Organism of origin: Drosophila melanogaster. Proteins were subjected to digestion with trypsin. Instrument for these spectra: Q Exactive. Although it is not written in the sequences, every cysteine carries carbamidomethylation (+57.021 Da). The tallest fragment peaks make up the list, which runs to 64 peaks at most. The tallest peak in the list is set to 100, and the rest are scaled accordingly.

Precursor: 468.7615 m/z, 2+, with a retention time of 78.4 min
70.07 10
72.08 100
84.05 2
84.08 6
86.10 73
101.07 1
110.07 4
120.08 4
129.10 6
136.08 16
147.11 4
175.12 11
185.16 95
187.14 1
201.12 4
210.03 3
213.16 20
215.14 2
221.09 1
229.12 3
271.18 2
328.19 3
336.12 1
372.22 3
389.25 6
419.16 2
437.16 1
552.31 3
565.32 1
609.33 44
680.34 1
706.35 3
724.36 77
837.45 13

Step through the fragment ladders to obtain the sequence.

The precursor appears at m/z 468.7615 with charge 2+; its neutral mass is 935.508 Da.

y fragments, read from the C-terminus, starting with one water and one proton (19.018):
y1 175.12: +156.10 = R
y3 389.25: +214.13 = a gap that fits L/I + T (order open)
y4 552.31: +163.06 = Y
y5 609.33: +57.02 = G
y6 724.36: +115.03 = D
y7 837.45: +113.09 = L/I
MH+ exceeds the last y ion by 99.07, corresponding to V

We read the b series from the N-terminus, starting from a proton (1.007):
b2 213.16: +212.15 = a gap that fits L/I + V (order open)
b3 328.19: +115.03 = D

Putting the steps together: VLDGY(214.13 Da)R. This is not a full sequence. I and L are not distinguished.

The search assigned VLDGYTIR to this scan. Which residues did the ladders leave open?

TI accounts for the 214.13 gap (calc. 214.132).
Peptide mass: 935.508 Da (calculated).

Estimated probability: 0.99
Identified fragments: 72.08: V immonium, 185.16: a2, 724.36: y6, 86.10: L/I immonium, 609.33: y5, 213.16: b2, 136.08: Y immonium, 837.45: y7, 175.12: y1, 389.25: y3, 201.12: LD-CO internal, 706.35: y6-H2O, 552.31: y4, 229.12: LD internal, 372.22: y3-NH3, 328.19: b3, 271.18: y2-NH3, 215.14: TI internal, 221.09: GY internal, 437.16: DGYT internal, 336.12: DGY internal, 187.14: TI-CO internal